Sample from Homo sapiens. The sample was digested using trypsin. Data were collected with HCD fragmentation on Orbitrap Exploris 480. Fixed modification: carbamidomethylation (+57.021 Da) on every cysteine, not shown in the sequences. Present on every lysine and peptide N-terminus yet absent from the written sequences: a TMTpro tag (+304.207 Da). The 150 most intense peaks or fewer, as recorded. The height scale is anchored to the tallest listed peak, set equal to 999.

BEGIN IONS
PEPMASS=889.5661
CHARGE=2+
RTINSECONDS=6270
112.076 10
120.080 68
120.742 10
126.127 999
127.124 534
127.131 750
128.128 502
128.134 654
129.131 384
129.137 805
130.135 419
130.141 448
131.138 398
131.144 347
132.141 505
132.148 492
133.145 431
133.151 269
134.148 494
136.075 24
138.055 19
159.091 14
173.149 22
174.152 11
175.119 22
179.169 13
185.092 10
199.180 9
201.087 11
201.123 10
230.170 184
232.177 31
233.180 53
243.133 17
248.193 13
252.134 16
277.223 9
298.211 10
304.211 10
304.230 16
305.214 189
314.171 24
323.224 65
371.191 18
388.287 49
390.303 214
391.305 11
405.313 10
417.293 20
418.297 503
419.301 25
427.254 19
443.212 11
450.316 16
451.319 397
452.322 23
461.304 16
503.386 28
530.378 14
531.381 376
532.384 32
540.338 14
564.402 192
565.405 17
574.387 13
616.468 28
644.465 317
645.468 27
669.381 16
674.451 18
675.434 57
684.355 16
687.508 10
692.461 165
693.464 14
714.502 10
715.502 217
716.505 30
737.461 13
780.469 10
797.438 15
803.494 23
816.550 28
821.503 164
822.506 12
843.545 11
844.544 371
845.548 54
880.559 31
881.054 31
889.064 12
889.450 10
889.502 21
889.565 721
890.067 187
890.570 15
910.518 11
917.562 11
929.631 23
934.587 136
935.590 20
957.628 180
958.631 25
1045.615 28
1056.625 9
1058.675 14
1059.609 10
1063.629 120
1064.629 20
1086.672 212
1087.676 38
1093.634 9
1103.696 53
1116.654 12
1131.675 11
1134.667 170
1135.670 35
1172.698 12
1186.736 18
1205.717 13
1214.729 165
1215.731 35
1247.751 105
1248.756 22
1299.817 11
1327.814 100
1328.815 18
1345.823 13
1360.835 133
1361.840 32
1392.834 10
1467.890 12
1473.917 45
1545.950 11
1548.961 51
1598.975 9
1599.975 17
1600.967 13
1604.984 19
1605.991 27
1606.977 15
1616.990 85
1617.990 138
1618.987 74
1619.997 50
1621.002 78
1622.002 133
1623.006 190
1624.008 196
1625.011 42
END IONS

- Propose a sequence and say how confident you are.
  ILLAELEQLK
Estimated confidence: 99%

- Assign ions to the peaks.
  126.127: reporter ion, 129.137: reporter ion, 127.131: reporter ion, 889.565: precursor^2+, 128.134: reporter ion, 127.124: reporter ion, 132.141: reporter ion, 418.297: b1, 128.128: reporter ion, 134.148: reporter ion, 132.148: reporter ion, 130.141: reporter ion, 133.145: reporter ion, 130.135: reporter ion, 131.138: reporter ion, 451.319: y1, 129.131: reporter ion, 531.381: b2, 844.544: b5, 131.144: reporter ion, 644.465: b3, 133.151: reporter ion, 715.502: b4, 390.303: a1, 1086.672: b7, 564.402: y2, 305.214: tag ion, 890.067: precursor^2+ isotope, 957.628: b6, 1134.667: y7, 692.461: y3, 1214.729: b8, 821.503: y4, 934.587: y5, 1360.835: y9, 1063.629: y6, 1247.751: y8, 1327.814: b9, 675.434: y3-17, 845.548: b5 isotope, 1087.676: b7 isotope, 1215.731: b8 isotope, 1135.670: y7 isotope, 532.384: b2 isotope, 1361.840: y9 isotope, 881.054: precursor-18^2+ isotope, 880.559: precursor-18^2+, 716.505: b4 isotope, 816.550: a5, 1045.615: y6-18, 503.386: a2, 616.468: a3, 645.468: b3 isotope, 958.631: b6 isotope, 419.301: b1 isotope, 314.171: internal-LAE, 803.494: y4-18, 929.631: a6, 452.322: y1 isotope, 1248.756: y8 isotope, 935.590: y5 isotope, 1064.629: y6 isotope, 427.254: internal-LLAE, 1186.736: a8, 674.451: y3-18, 371.191: internal-LEQ, 1328.815: b9 isotope, 243.133: internal-EL, 565.405: y2 isotope, 890.570: precursor^2+ 2nd isotope, 1058.675: a7, 693.464: y3 isotope, 1116.654: y7-18, 822.506: y4 isotope, 1299.817: a9, 201.087: internal-AE, 391.305: a1 isotope, 917.562: y5-17, 443.212: internal-AELE, 298.211: internal-LLA, 687.508: a4

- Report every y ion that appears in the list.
  y1, y2, y3, y4, y5, y6, y7, y8 and y9.

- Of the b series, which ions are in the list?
  b1, b2, b3, b4, b5, b6, b7, b8 and b9.